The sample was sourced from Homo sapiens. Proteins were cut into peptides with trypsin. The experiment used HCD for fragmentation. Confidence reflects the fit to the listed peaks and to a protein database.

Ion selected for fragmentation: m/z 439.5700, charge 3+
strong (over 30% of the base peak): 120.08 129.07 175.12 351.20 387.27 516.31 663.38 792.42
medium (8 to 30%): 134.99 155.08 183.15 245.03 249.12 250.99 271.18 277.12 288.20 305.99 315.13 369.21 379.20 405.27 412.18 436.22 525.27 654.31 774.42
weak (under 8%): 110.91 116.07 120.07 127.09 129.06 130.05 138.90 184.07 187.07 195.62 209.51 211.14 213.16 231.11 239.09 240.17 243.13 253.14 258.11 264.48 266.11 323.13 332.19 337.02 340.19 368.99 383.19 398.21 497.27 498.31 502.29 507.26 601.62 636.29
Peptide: GAEGPIEFEVLR
Match confidence: 0.90
Modifications: none
Formula: C59H93N15O19
Theoretical neutral mass: 1315.6772 Da
Intensity explained: 77%
Bonds covered: 10 of 11
Residues whose order the peaks leave open: G1-A2
Labelled peaks:
immonium F	120.08
int(GP-CO)	127.09
b2	129.07
int(GP)	155.08
y1	175.12
int(PI-CO)	183.15
int(EG)	187.07
int(PI)	211.14
int(VL)	213.16
int(IE)	243.13
int(EF-CO)	249.12
b3	258.11
y2-NH3	271.18
int(EF)	277.12
y2	288.20
b4	315.13
y5 2+	332.19
int(PIE)	340.19
y3	387.27
b5	412.18
a6	497.27
y4-H2O	498.31
b6-H2O	507.26
y4	516.31
b6	525.27
b7-H2O	636.29
b7	654.31
y5	663.38
y6-H2O	774.42
y6	792.42